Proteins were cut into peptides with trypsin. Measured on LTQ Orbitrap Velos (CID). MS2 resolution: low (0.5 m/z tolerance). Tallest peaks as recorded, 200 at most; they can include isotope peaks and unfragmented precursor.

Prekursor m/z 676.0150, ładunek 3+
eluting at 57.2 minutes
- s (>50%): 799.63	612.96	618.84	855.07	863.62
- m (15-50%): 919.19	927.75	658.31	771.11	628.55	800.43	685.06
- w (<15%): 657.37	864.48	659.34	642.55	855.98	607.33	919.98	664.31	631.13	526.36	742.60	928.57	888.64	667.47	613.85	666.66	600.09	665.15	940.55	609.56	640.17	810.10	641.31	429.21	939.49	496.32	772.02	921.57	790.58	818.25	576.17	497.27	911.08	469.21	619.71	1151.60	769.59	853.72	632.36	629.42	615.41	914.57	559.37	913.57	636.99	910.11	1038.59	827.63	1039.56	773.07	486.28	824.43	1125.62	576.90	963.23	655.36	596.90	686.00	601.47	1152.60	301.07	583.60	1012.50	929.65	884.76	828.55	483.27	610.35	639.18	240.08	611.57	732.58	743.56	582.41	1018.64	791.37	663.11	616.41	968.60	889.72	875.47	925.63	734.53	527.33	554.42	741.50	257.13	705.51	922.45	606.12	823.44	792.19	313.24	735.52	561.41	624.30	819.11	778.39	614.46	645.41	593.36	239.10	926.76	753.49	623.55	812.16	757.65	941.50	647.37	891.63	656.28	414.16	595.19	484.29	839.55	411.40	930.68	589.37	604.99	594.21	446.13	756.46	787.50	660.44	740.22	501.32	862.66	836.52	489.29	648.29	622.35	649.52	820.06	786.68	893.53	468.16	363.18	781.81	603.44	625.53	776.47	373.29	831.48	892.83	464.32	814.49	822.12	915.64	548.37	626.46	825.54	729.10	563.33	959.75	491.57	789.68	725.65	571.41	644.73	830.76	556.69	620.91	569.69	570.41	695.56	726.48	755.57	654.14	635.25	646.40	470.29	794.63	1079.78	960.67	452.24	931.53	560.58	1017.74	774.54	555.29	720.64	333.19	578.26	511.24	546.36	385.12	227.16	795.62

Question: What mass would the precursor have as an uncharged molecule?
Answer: 2025.023 Da, found by subtracting 1.00728 from the m/z and multiplying the difference by 3.

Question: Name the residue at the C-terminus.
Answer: Lysine, K.

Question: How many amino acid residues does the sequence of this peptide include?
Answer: Residue count: 19.

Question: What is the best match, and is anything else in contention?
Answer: TAQQGGDLGFHQNLADLIK
P(correct): 0.99
Other possibilities: none

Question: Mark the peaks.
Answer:
m/z 301.07: b3
m/z 429.21: b4
m/z 486.28: b5
m/z 526.36: y9++
m/z 559.37: y5
m/z 618.84: y17+++
m/z 628.55: y11++
m/z 642.55: y18+++
m/z 658.31: b7
m/z 659.34: b7 iso1
m/z 685.06: y12++
m/z 742.60: y13++
m/z 771.11: y14++
m/z 799.63: y15++
m/z 863.62: y16++
m/z 914.57: y8
m/z 915.64: y8 iso1
m/z 927.75: y17++

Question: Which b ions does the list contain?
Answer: b3, b4, b5 and b7.